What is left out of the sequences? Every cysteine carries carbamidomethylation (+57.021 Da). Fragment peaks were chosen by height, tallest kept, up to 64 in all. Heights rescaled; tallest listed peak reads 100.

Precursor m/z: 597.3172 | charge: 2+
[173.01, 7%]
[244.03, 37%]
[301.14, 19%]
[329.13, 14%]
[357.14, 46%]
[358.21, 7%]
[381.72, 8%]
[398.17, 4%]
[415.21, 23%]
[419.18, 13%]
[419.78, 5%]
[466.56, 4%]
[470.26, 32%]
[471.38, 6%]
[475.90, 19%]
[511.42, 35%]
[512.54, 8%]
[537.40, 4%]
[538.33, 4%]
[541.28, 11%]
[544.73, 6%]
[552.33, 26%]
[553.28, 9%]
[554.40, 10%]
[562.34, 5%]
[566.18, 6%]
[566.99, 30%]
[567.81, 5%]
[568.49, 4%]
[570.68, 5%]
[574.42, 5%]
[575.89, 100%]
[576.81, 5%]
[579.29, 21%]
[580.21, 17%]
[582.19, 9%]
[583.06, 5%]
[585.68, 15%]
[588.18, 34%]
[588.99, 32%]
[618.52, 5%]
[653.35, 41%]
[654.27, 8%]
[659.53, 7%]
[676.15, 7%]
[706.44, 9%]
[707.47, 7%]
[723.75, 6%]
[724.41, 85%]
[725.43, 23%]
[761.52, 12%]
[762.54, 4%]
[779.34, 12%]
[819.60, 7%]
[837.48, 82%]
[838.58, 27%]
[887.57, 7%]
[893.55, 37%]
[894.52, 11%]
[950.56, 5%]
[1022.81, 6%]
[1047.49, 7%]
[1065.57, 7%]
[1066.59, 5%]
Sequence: [+43.0058]-EAIIATHNPGK
Estimated confidence: 90%
Next best: nothing close
Chemical formula: C51H84N16O17
Theoretical neutral mass: 1192.6200 Da
Precursor error: -0.2 ppm
Share of listed intensity explained: 64%
Bond coverage: 9 of 10
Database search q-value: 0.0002
Protein: dITP/XTP pyrophosphatase (ysnA, P94558)
Protein positions: 6-16
Organism: Bacillus subtilis
Residues the ladder does not order: P9-G10
What each peak is: y7 at 724.41; y8 at 837.48; b3 at 357.14; y6 at 653.35; b8 at 893.55; b2 at 244.03; y10++ at 511.42; precursor-H2O++ at 588.18; b4 at 470.26; y8 M+1 at 838.58; y5 at 552.33; y7 M+1 at 725.43; y4 at 415.21; y3 at 301.14; y9++ at 475.90; a3 at 329.13; y8++ at 419.18; b7 at 779.34; b8 M+1 at 894.52; b5 at 541.28; y5 M+1 at 553.28; y7-H2O at 706.44; y6 M+1 at 654.27; b10 at 1047.49; b1 at 173.01; b3 M+1 at 358.21; b4 M+1 at 471.38; y9 at 950.56; y4-NH3 at 398.17

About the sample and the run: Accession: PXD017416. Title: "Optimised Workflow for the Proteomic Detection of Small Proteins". Sample species: Bacillus subtilis subsp. subtilis str. 168. Cleaved with trypsin. MS2 fragmentation method: CID. Low-resolution MS/MS; allow 0.5 m/z on fragment masses.